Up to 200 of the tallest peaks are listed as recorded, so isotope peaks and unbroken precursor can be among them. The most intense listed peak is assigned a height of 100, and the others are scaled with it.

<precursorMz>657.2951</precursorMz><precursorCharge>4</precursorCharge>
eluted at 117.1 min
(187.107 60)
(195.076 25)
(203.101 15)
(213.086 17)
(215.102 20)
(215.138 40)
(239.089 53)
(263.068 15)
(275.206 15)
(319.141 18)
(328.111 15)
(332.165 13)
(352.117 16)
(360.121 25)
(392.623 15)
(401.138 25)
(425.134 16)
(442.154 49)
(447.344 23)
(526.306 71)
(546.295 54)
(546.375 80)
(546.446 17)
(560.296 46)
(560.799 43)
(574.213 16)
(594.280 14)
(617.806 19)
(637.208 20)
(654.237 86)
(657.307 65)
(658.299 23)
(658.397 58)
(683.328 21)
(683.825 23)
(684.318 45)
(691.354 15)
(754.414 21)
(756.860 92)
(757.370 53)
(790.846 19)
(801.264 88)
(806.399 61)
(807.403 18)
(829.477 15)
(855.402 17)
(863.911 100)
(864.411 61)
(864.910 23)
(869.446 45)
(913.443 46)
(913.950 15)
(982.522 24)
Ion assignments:
- 275.206: y2+ +KK
- 526.306: y4+ +HN
- 754.414: y6+ +ID
- 869.446: y7+ +D
- 982.522: y8+ +L
- 560.296: y9++ +H
- 617.806: y10++ +D
- 683.328: y11++ +M
- 756.860: y12++ +F
- 806.399: y13++ +V
- 863.911: y14++ +D
- 913.443: y15++ +V
- 442.154: b4+
- 654.237: b6+ +PD
- 801.264: b7+ +M[+15.9949]
- 855.402: y14-NH3++
- 195.076: b2-NH3+
- 425.134: b4-NH3+
- 637.208: b6-NH3+
- 187.107: internal-VD-CO
- 213.086: internal-PD
- 215.102: internal-VD
- 263.068: internal-DM[+15.9949]
- 328.111: internal-PDD
- 360.121: internal-PDM[+15.9949]
- 574.213: internal-PDM[+15.9949]VD
- 560.799: y9++ 13C
- 683.825: y11++ 13C
- 864.411: y14++ 13C
- 864.910: y14++ 13C2
- 913.950: y15++ 13C
Sequences that fit:
* NPDDPDM[+15.9949]VDVFMDHLDIDHNKK (99%)
Mods: oxidation on M7
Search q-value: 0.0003
Measured neutral mass: 2625.151 Da
Residues the ladder does not order: N1-D4, P5-D6, I17-D18, H19-N20

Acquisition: The proteins were cleaved with trypsin. Fragmentation was carried out by HCD, with Q Exactive as the instrument.